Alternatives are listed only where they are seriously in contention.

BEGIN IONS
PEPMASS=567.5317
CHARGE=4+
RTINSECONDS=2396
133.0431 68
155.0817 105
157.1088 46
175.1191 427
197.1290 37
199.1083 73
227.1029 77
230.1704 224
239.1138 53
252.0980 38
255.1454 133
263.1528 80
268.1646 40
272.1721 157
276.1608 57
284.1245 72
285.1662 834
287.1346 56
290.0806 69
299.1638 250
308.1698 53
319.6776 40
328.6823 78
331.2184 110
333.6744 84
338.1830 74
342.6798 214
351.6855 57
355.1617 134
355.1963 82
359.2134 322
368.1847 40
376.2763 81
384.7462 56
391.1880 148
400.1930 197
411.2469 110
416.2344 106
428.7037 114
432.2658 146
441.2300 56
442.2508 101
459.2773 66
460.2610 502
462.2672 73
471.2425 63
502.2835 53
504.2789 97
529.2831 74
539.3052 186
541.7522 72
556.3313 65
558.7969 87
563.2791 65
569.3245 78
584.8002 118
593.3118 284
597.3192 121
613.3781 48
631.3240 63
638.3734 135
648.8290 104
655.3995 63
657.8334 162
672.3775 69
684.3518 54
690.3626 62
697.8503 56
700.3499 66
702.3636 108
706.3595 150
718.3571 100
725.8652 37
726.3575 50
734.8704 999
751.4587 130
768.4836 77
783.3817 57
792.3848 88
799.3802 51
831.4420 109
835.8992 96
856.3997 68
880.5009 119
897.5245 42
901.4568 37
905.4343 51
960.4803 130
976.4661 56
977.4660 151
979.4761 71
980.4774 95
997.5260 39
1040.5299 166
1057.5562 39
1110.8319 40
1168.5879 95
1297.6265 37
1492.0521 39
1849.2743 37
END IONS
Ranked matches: {"(+229.16)-ETHSDGPEQC(+57.02)ELVQRPR": 0.99}
Molecular formula: C90[13C]4H152N29[15N]O33S; Calculated monoisotopic mass: 2266.0963 Da; Precursor mass error: +0.6 ppm; Organism: Mus musculus
Interpreted peaks:
m/z 133.04: immonium C(cam)
m/z 155.08: internal-GP
m/z 157.11: y1-H2O
m/z 175.12: y1
m/z 199.11: internal-PE-CO
m/z 227.10: internal-PE
m/z 230.17: cleaved tag
m/z 239.11: internal-TH
m/z 255.15: y2-NH3
m/z 272.17: y2
m/z 284.12: internal-GPE
m/z 285.17: internal-QR
m/z 290.08: internal-C(+57.02)E
m/z 299.16: b3^2
m/z 331.22: a1
m/z 333.67: b4-H2O^2
m/z 342.68: b4^2
m/z 355.16: internal-PEQ
m/z 359.21: b1
m/z 384.75: y6^2
m/z 391.19: b5-H2O^2
m/z 400.19: b5^2
m/z 411.25: y3-NH3
m/z 428.70: b6^2
m/z 432.27: a2
m/z 442.25: b2-H2O
m/z 460.26: b2
m/z 471.24: y11^3
m/z 529.28: y8^2
m/z 539.31: y4-NH3
m/z 541.75: b8^2
m/z 556.33: y4
m/z 563.28: precursor-NH3^4
m/z 569.32: a3
m/z 584.80: y9-NH3^2
m/z 593.31: y9^2
m/z 597.32: b3
m/z 638.37: y5-NH3
m/z 648.83: y10-H2O^2
m/z 655.40: y5
m/z 657.83: y10^2
m/z 684.35: b4
m/z 697.85: y11-NH3^2
m/z 706.36: y11^2
m/z 725.87: y12-H2O^2
m/z 726.36: y12-NH3^2
m/z 734.87: y12^2
m/z 751.46: y6-NH3
m/z 768.48: y6
m/z 783.38: y13-H2O^2
m/z 792.38: y13^2
m/z 799.38: b5
m/z 835.90: y14^2
m/z 856.40: b6
m/z 880.50: y7-NH3
m/z 897.52: y7
m/z 1040.53: y8-NH3
m/z 1057.56: y8
m/z 1168.59: y9-NH3
m/z 1297.63: y10-NH3
Probable co-eluting peptide: (+229.16)-GTNESLER, 2+, precursor 567.80. Ions: b3 502.28, y4 504.28, b4 631.32, b5 718.36, b6 831.44, b7 960.48

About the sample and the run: Species: Mus musculus. Experimental condition: material: spinal cord, Triton X-100 insoluble fraction; extract: 0.5% Triton X-100 insoluble fraction. The sample was digested using trypsin. Acquisition was done on Orbitrap Fusion Lumos.